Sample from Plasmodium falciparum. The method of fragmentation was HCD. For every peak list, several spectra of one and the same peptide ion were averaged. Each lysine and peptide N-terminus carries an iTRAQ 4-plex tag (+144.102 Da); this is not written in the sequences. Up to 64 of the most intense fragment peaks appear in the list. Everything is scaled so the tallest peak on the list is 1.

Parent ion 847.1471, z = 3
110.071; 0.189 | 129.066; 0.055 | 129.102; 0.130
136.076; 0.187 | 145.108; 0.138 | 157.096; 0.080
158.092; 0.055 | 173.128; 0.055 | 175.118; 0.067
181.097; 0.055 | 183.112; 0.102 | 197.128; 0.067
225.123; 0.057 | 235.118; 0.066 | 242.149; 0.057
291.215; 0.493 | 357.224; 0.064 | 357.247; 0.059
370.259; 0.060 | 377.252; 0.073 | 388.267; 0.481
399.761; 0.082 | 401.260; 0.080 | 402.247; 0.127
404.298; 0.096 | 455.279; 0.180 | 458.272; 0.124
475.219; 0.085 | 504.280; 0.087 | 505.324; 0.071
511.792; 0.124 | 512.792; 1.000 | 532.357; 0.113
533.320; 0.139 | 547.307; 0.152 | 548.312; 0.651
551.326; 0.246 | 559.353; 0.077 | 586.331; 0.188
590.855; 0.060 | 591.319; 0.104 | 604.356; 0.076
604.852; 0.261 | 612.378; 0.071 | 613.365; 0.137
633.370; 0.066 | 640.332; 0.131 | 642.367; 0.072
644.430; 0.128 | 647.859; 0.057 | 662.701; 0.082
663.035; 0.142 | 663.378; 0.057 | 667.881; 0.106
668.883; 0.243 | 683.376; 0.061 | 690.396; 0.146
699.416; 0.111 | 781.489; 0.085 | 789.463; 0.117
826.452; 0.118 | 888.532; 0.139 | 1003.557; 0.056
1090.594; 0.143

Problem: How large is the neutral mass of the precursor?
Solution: Mass (neutral) 2538.419 Da, computed as (m/z − 1.00728) × 3.

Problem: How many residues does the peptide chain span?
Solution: Length: 20 residues.

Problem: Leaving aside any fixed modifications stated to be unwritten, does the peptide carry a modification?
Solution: No reportable modification.

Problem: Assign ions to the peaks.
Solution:
immonium H	110.071
whole tag	145.108
y1-NH3	158.092
y1	175.118
int. LQ	242.149
b5²⁺	455.279
b6-NH3²⁺	504.280
b6²⁺	512.792
b7²⁺	548.312
y5	559.353
b8²⁺	604.852
b3	644.430
b9²⁺	668.883
y6	690.396
b4	781.489
y7	789.463
b12²⁺	826.452
y8	888.532
y9	1003.557
y10	1090.594

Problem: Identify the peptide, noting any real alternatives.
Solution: KVQHQDALQISDVVMASLLR, 0.99

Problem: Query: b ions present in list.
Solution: b3, b4, b5, b6, b7, b8, b9 and b12.

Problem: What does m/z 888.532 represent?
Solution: The ion y8 accounts for m/z 888.532: the last 8 residues (VVMASLLR), charge 1+.

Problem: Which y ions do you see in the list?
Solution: y1, y5, y6, y7, y8, y9 and y10.